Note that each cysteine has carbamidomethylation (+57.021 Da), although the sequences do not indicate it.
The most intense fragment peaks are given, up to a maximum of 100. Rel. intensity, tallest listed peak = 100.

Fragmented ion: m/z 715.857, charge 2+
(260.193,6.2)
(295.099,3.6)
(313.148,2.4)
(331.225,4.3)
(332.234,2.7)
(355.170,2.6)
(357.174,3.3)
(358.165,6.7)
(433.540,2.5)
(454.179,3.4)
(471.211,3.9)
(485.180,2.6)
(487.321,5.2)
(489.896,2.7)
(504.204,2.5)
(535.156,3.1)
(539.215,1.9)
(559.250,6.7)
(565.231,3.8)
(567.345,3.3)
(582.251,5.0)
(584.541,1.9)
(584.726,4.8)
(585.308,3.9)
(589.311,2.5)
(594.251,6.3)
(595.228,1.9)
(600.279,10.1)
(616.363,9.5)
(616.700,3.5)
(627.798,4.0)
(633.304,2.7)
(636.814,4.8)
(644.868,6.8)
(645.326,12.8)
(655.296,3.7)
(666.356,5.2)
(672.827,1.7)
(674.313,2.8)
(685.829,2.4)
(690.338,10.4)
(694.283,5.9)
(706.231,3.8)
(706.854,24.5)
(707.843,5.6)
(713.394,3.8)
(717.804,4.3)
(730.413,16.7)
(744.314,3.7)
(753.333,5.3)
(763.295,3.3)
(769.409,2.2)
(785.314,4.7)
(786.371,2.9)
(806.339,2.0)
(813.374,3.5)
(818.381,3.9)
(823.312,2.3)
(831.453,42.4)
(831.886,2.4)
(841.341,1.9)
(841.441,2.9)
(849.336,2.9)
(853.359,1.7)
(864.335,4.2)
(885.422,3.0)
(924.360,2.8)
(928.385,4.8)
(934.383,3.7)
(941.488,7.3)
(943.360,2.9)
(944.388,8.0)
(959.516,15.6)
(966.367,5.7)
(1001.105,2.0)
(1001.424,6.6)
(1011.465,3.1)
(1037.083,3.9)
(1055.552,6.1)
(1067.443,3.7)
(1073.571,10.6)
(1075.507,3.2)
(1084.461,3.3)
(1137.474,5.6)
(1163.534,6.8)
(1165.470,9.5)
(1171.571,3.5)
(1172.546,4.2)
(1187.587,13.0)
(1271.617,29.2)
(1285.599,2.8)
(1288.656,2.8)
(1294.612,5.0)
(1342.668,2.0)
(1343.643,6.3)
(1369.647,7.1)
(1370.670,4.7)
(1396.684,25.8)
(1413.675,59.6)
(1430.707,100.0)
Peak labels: 260.193 -> y2, 357.174 -> int. EGVA, 358.165 -> b4, 487.321 -> y5, 585.308 -> y11-18(2+), 600.279 -> b6, 616.363 -> y6, 706.854 -> precursor-18(2+), 713.394 -> y7-17, 730.413 -> y7, 831.453 -> y8, 941.488 -> y9-18, 944.388 -> b9, 959.516 -> y9, 1001.424 -> b10, 1055.552 -> y10-18, 1073.571 -> y10, 1187.587 -> y11, 1271.617 -> y12-17, 1288.656 -> y12, 1342.668 -> y13-17, 1430.707 -> precursor
Proposed peptides:
#1 AATNNQTNEGVAIK - 0.99
Elemental formula: C58H99N19O23
Monoisotopic mass: 1429.7161 Da
Matched intensity: 46%
Bonds covered: 10 of 13
Precursor neutral mass: 1429.699 Da

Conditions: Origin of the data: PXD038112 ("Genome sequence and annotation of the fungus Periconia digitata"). The biological material was derived from Periconia digitata. Experimental condition: strain: Y3 (CNCM I-4278); material: mycelium. Peptides were generated by digestion with trypsin. The instrument used was timsTOF Pro.